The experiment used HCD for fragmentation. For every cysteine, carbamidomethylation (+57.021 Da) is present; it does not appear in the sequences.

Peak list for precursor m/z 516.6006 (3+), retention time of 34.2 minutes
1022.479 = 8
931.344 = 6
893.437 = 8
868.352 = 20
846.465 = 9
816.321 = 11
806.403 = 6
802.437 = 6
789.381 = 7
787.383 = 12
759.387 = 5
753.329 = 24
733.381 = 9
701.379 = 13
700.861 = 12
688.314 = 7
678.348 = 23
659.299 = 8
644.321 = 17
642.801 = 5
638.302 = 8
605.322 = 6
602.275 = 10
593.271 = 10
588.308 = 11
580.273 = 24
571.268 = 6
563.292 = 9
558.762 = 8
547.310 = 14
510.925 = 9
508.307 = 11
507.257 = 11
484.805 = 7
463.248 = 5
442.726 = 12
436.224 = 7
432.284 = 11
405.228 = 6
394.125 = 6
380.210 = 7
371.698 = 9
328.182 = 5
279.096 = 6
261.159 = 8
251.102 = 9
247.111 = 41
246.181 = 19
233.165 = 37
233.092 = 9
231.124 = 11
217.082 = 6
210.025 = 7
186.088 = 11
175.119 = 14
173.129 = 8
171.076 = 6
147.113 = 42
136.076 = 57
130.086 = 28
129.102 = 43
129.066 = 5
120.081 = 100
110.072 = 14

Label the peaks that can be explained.
immonium H 110.072, immonium F 120.081, y1-H2O 129.102, y1-NH3 130.086, y1 147.113, y3²⁺ 173.129, internal ES 217.082, a2 233.165, y2 246.181, b2 261.159, b5²⁺ 328.182, b6²⁺ 371.698, y4 432.284, b4-H2O 508.307, precursor-NH3³⁺ 510.925, y5 547.310, b9²⁺ 558.762, y10-H2O²⁺ 571.268, y10²⁺ 580.273, b10-H2O²⁺ 593.271, b10²⁺ 602.275, b11-H2O²⁺ 642.801, y11²⁺ 644.321, y6 678.348, y12²⁺ 700.861, y7-NH3 789.381, y7 806.403, y8 893.437, y9 1022.479

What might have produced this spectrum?
FLKHESQMDSVVK
Chance of being right: 99%